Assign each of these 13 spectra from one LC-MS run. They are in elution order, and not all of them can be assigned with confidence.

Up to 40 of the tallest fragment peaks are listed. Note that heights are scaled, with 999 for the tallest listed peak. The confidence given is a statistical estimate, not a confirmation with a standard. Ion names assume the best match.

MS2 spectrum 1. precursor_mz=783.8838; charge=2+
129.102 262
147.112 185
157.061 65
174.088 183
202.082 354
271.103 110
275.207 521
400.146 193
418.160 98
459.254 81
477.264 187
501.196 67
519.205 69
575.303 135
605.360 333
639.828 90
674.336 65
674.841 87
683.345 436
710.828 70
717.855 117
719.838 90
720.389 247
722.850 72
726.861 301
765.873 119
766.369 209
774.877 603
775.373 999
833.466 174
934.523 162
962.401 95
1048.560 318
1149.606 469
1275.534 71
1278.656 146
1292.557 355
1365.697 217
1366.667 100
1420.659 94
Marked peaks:
- y1-18, 129.102
- y1, 147.112
- a2, 174.088
- b2, 202.082
- b3-18, 271.103
- y2, 275.207
- b4-18, 400.146
- b4, 418.160
- y4-18, 459.254
- y4, 477.264
- b5-18, 501.196
- b5, 519.205
- y10^2+, 575.303
- y5, 605.360
- y11^2+, 639.828
- y12-18^2+, 674.336
- y12-17^2+, 674.841
- y12^2+, 683.345
- b13^2+, 710.828
- y13-18^2+, 717.855
- y6, 720.389
- y13^2+, 726.861
- precursor-18^2+, 774.877
- precursor-17^2+, 775.373
- y7, 833.466
- y8, 934.523
- b9, 962.401
- y9, 1048.560
- y10, 1149.606
- b12-17, 1275.534
- y11, 1278.656
- b12, 1292.557
- y12, 1365.697
- b13, 1420.659
Call: NSSETNTLDKSDKK
Estimated confidence: 99%

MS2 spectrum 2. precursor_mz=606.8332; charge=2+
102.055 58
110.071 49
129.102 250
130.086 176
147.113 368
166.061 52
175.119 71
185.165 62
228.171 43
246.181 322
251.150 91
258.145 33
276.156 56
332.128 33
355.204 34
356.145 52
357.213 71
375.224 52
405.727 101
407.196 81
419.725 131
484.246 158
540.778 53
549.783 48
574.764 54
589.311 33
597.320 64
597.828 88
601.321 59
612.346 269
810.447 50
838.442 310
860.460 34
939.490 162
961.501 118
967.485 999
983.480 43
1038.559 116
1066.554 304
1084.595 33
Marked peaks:
- imm E, 102.055
- y1-18, 129.102
- y1-17, 130.086
- y1, 147.113
- a2, 185.165
- y2-18, 228.171
- y2, 246.181
- b6^2+, 355.204
- internal-PEE, 356.145
- y3-18, 357.213
- y3, 375.224
- b7^2+, 419.725
- b8^2+, 484.246
- precursor-18^2+, 597.828
- y5, 601.321
- b5, 612.346
- a7, 810.447
- b7, 838.442
- a8, 939.490
- b8, 967.485
- y8-17, 983.480
- a9, 1038.559
- b9, 1066.554
Call: VIRENPEEVK
Estimated confidence: 99%

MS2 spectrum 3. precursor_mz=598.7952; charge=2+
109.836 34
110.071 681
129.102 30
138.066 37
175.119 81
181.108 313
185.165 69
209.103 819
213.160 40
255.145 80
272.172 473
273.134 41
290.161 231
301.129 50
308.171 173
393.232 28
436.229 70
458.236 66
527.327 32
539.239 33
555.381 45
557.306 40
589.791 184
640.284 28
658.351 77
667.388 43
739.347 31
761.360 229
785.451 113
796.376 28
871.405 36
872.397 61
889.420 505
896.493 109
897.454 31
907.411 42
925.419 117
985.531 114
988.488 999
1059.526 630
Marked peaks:
- imm H, 110.071
- y1, 175.119
- a2, 181.108
- b2, 209.103
- y2-17, 255.145
- y2, 272.172
- b3-18, 290.161
- b3, 308.171
- b4, 436.229
- y4, 458.236
- b5, 539.239
- y5, 557.306
- precursor-18^2+, 589.791
- b6, 640.284
- y6, 658.351
- y7, 761.360
- b8, 796.376
- y8-18, 871.405
- y8-17, 872.397
- y8, 889.420
- b9-18, 907.411
- b9, 925.419
- y9, 988.488
- y10, 1059.526
Call: HAVQCTVGEPR
Estimated confidence: 99%

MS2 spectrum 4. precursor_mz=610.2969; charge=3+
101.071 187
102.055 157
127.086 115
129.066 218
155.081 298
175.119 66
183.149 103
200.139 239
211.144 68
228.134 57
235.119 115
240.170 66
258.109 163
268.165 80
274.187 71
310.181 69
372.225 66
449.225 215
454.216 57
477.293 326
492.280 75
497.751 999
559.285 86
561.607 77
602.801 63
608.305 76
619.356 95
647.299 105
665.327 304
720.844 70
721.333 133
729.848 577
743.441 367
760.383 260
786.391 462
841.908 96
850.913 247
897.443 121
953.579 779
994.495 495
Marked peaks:
- a2, 101.071
- imm E, 102.055
- b2, 129.066
- y1, 175.119
- b3, 258.109
- y5^2+, 310.181
- y8^2+, 492.280
- y10^2+, 608.305
- y5, 619.356
- y11^2+, 665.327
- y12-18^2+, 720.844
- y12-17^2+, 721.333
- y12^2+, 729.848
- y13^2+, 786.391
- y14-18^2+, 841.908
- y14^2+, 850.913
Call: GAELENCEARHPFLSR
Estimated confidence: 99%

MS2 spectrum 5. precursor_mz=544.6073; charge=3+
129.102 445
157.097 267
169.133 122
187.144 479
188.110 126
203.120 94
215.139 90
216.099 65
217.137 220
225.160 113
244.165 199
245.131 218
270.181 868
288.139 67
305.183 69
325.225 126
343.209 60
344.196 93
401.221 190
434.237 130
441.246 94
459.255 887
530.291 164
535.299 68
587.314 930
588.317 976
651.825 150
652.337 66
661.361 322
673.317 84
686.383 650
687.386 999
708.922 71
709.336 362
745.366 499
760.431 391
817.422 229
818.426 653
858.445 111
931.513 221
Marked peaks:
- a2, 187.144
- b2, 215.139
- y12^2+, 651.825
- y13^2+, 709.336
- y6, 745.366
- y7, 858.445
Call: TLDSGGDKLPCEQLR
Estimated confidence: 90%
Probable co-eluting peptide: GVLMVGAPGTGK, charge 2, m/z 543.80; its peaks: b2 157.097, b3 270.181, y3 305.183, b4 401.221, y5 459.255, y6 530.291, y7 587.314, y8 686.383, y9 817.422

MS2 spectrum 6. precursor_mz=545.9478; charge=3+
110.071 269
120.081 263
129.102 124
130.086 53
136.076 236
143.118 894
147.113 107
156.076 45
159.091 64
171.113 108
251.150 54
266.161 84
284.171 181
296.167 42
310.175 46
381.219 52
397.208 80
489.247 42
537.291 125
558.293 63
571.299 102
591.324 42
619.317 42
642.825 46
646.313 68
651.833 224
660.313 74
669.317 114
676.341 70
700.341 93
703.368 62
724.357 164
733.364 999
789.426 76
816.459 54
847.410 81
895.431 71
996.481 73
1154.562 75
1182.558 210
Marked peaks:
- imm H, 110.071
- imm F, 120.081
- y1-18, 129.102
- y1-17, 130.086
- imm Y, 136.076
- a2, 143.118
- y1, 147.113
- imm W, 159.091
- b2, 171.113
- y2-18, 266.161
- y2, 284.171
- y11^3+, 489.247
- y4, 571.299
- y10-18^2+, 642.825
- y10^2+, 651.833
- b6, 676.341
- y5, 700.341
- y11-18^2+, 724.357
- y11^2+, 733.364
- b7, 789.426
- y6, 847.410
Call: GIYGREIFETWHK
Estimated confidence: 99%

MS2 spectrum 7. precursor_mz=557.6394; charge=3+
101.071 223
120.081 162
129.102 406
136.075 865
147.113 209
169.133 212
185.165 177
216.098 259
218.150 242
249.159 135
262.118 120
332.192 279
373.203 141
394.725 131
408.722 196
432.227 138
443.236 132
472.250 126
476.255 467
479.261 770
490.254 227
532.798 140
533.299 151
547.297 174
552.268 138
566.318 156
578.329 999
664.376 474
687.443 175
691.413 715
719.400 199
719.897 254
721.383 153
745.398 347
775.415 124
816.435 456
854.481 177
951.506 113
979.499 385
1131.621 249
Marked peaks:
- imm Q, 101.071
- y1-18, 129.102
- y1, 147.113
- b2, 216.098
- y2, 218.150
- y10^2+, 566.318
- y12^2+, 664.376
- y6, 687.443
- y13-18^2+, 719.400
- y13-17^2+, 719.897
- y10, 1131.621
Call: TNQPVSDELLDKIAK
Estimated confidence: 90%
Probable co-eluting peptide: TKRPFDAYLVFNAK, charge 3, m/z 557.31; its peaks: y3 332.192, y4 479.261, y5 578.329, y6 691.413, b6 745.398, b7 816.435, y7 854.481, b8 979.499

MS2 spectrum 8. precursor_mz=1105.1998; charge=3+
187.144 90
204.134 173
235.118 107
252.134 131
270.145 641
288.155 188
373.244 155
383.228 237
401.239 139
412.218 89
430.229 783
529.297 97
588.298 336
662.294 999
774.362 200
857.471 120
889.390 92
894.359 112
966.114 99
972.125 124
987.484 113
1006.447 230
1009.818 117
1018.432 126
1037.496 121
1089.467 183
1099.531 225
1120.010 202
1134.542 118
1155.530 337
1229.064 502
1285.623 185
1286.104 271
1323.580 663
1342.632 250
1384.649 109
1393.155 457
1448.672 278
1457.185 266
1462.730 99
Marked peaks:
- y2, 204.134
- internal-PH, 235.118
- b3-18, 270.145
- b3, 288.155
- a4, 373.244
- b4-18, 383.228
- b4, 401.239
- y4-18, 412.218
- y4, 430.229
- b5, 529.297
- y6, 588.298
- y13^2+, 662.294
- y8, 774.362
- b8, 857.471
- y9, 889.390
- b18-17^2+, 987.484
- y19^2+, 1006.447
- y10, 1018.432
- y11, 1089.467
- precursor-17^3+, 1099.531
- y21^2+, 1120.010
- y22^2+, 1155.530
- y23^2+, 1229.064
- y13, 1323.580
- y25^2+, 1342.632
- y26-17^2+, 1384.649
- y26^2+, 1393.155
- y27-17^2+, 1448.672
- y27^2+, 1457.185
Call: VSTIQTNLFANISQEKTDPHAEDADSAPEGK
Estimated confidence: 99%

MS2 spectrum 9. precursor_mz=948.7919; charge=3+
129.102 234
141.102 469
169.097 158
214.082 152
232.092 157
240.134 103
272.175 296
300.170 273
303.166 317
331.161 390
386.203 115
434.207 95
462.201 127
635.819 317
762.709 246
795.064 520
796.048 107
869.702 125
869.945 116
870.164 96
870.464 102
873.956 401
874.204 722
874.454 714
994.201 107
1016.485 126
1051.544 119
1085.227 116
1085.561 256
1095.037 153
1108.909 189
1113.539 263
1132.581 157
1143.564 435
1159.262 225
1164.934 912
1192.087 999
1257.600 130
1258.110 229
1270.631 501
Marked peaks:
- b3-18, 214.082
- b3, 232.092
- y2, 272.175
- a4, 303.166
- b4, 331.161
- a5, 434.207
- b5, 462.201
- y11^2+, 635.819
- y20^2+, 1095.037
- y21^2+, 1143.564
- y22^2+, 1192.087
- y23^2+, 1257.600
- y23^2+ isotope, 1258.110
- y11, 1270.631
Call: SSGVMPPPADLYCAGKPPVNWYGNAPR
Estimated confidence: 90%

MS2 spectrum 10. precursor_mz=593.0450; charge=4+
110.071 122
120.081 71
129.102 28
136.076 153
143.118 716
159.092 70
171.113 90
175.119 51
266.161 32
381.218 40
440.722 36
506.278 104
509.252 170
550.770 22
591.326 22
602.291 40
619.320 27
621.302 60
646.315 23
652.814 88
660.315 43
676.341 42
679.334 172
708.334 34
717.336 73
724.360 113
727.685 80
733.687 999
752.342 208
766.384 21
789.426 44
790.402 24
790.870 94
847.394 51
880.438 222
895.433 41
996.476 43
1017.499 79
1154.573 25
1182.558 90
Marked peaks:
- imm H, 110.071
- imm F, 120.081
- imm Y, 136.076
- a2, 143.118
- imm W, 159.092
- b2, 171.113
- y1, 175.119
- internal-HK, 266.161
- y7^2+, 440.722
- y4, 506.278
- y8^2+, 509.252
- y9^2+, 602.291
- y5, 621.302
- y10^2+, 652.814
- b6, 676.341
- y16^3+, 679.334
- y11-18^2+, 708.334
- y11^2+, 717.336
- y17^3+, 733.687
- y6, 752.342
- b7, 789.426
- y12^2+, 790.870
- y7, 880.438
- y8, 1017.499
Call: GIYGREIFETWHKMDSMIR
Estimated confidence: 99%

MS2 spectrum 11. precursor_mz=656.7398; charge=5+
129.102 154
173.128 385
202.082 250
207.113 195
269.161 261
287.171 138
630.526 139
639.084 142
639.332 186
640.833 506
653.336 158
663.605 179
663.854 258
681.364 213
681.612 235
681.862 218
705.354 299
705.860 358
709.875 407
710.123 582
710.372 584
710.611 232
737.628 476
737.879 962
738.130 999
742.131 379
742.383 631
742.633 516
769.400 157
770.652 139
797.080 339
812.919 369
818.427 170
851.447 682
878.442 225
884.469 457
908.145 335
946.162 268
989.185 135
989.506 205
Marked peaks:
- b3, 202.082
- y10^2+, 640.833
- precursor-17^5+, 653.336
- y11^2+, 705.354
- y11^2+ isotope, 705.860
- y12^2+, 769.400
- y13^2+, 812.919
- y20^3+, 818.427
- y21^3+, 851.447
- y14^2+, 878.442
- y22^3+, 884.469
- y23^3+, 908.145
- y24^3+, 946.162
- y25^3+, 989.185
Call: GGSLENAVVIRGEELMSKEPMRFINEFAR
Estimated confidence: 90%

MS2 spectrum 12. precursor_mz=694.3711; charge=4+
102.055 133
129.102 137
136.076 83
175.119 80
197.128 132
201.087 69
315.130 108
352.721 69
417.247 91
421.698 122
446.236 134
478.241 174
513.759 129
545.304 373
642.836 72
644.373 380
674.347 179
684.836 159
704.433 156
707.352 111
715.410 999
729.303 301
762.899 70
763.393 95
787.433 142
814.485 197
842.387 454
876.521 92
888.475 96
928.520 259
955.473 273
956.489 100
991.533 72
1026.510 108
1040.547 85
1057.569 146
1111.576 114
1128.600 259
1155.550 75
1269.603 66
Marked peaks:
- imm E, 102.055
- y1-18, 129.102
- imm Y, 136.076
- y6^2+, 352.721
- y6, 704.433
- y8, 876.521
Call: QIEDMLMAAYKKAELYTAPTFLVK
Estimated confidence: 60%
Probable co-eluting peptide: SPETDAQLIAENVAVQLER, charge 3, m/z 695.03; its peaks: y1 175.119, y3 417.247, y4 545.304, y5 644.373, y6 715.410, b7 729.303, b8 842.387, y8 928.520, b9 955.473, b10 1026.510, y9 1057.569, y10 1128.600, b11 1155.550, b12 1269.603

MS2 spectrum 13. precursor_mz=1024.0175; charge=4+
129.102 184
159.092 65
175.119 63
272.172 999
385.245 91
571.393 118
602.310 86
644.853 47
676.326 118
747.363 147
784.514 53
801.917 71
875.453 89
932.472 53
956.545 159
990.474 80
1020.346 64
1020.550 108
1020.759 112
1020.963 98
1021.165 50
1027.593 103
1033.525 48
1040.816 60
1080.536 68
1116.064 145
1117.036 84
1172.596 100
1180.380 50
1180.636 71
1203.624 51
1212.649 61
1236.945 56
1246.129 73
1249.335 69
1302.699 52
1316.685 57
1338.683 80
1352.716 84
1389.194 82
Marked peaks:
- imm W, 159.092
- y1, 175.119
- y2, 272.172
- b4, 385.245
- b11^2+, 602.310
- y6, 676.326
- y7, 747.363
- b15^2+, 801.917
- b16^2+, 875.453
- y9, 990.474
- y19^2+, 1080.536
- y20^2+, 1116.064
- y21^2+, 1172.596
- b11, 1203.624
- y33^3+, 1236.945
- y22^2+, 1246.129
- b12, 1316.685
- y24^2+, 1338.683
- y25^2+, 1389.194
Call: LGITPQEHVNNITGQFLALWDRLGISNDGWASTTDPR
Estimated confidence: 90%

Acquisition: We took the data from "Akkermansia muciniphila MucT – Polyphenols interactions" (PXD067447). In terms of species, the sample is from Akkermansia muciniphila ATCC BAA-835. Sample conditions: strain: MucT (ATCC BAA-835); material: cells; medium: basal medium; treatment: vehicle control; time: 21 h. enzyme=trypsin. Note that the data were acquired on Orbitrap Exploris 480 with HCD fragmentation.